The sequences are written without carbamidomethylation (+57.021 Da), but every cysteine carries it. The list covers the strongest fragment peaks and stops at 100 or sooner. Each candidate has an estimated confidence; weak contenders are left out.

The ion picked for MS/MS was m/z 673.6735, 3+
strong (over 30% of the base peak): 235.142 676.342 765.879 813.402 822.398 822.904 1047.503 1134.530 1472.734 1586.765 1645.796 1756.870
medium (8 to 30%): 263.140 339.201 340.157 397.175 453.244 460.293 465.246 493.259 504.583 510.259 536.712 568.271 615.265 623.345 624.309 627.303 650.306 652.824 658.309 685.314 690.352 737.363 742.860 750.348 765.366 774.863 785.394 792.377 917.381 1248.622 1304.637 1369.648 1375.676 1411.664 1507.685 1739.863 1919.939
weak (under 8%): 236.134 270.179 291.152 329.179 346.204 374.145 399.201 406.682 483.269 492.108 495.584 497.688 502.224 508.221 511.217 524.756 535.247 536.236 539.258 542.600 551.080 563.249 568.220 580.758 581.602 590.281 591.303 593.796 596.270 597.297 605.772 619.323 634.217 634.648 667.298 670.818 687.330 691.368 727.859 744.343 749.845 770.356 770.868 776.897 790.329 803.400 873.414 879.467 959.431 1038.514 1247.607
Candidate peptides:
1. VYLGGGPAGLSSFHGCLQAK, probability 99%
Mods: only the fixed ones | Monoisotopic mass: 2018.0044 Da | Precursor mass error: -2.8 ppm | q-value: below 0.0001 | Neutral mass: 2017.999 Da | Residues the ladder does not order: S12-F13, C16-L17, Q18-K20
Annotation: y3 = 346.204, y5 = 619.323, y6 = 676.342, y7 = 813.402, y9 = 1047.503, y10 = 1134.530, y11 = 1247.607, y11(2+) = 624.309, y12 = 1304.637, y12(2+) = 652.824, y13 = 1375.676, y14 = 1472.734, y15(2+) = 765.366, y16 = 1586.765, y17(2+) = 822.398, y18 = 1756.870, y19 = 1919.939, b2 = 263.140, y3-NH3 = 329.179, y14-H2O(2+) = 727.859, y18-NH3 = 1739.863, a2 = 235.142, int(PAGL) = 339.201, y17(2+)+i = 822.904

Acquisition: Enzyme: trypsin. The instrument was timsTOF Pro.